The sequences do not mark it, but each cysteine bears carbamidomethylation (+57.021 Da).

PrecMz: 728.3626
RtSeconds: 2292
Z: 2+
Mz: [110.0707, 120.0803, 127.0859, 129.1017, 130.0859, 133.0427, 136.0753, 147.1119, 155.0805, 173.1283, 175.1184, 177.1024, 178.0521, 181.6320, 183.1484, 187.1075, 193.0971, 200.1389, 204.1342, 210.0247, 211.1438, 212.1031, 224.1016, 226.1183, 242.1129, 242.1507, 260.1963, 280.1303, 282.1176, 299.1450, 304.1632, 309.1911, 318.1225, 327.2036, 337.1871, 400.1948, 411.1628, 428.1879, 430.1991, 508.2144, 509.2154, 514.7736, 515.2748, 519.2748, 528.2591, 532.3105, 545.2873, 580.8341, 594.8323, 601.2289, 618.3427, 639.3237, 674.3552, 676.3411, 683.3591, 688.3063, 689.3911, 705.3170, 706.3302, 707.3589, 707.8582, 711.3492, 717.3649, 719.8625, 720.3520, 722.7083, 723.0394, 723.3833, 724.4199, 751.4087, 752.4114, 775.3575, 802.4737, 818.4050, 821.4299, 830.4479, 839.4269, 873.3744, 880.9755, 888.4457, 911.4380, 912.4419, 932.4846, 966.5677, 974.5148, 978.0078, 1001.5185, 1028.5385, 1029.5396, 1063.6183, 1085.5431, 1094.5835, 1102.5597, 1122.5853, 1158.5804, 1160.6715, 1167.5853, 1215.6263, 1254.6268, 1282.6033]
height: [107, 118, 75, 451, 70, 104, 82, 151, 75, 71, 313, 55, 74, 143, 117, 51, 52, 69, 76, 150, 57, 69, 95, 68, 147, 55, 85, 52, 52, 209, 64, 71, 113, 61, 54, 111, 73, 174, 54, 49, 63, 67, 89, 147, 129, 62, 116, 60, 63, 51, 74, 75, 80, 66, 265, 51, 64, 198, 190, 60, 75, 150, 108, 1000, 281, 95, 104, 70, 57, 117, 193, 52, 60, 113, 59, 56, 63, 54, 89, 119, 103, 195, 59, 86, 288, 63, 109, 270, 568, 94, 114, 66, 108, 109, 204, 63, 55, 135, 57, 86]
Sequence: [Formyl]-NREPLICPLCR
Confidence in the match: highly likely, 85%
Bonds covered: 6 of 10 | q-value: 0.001 | Protein: Mitogen-activated protein kinase kinase kinase 1 (Map3k1, P53349) | Precursor neutral mass: 1454.711 Da | Residues whose order the peaks leave open: N1-R2, P4-L5, P8-C10
Peaks accounted for: C(cam) immonium 133.0427 | y1 175.1184 | b2-NH3 282.1176 | b2 299.1450 | y2-NH3 318.1225 | a3 400.1948 | b3-NH3 411.1628 | b3 428.1879 | b4-NH3 508.2144 | y8++ 514.7736 | y4-NH3 528.2591 | y4 545.2873 | y5 705.3170 | b6 751.4087 | y6 818.4050 | b7 911.4380 | y8 1028.5385

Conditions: The sample was prepared from Mus musculus. Conditions of this sample: material: keratinocytes; genotype: Cre-inducible TurboID-MAP3K1 transgenic. Protease for the digest: trypsin. For these measurements the instrument was Orbitrap Eclipse and fragmentation was done by HCD.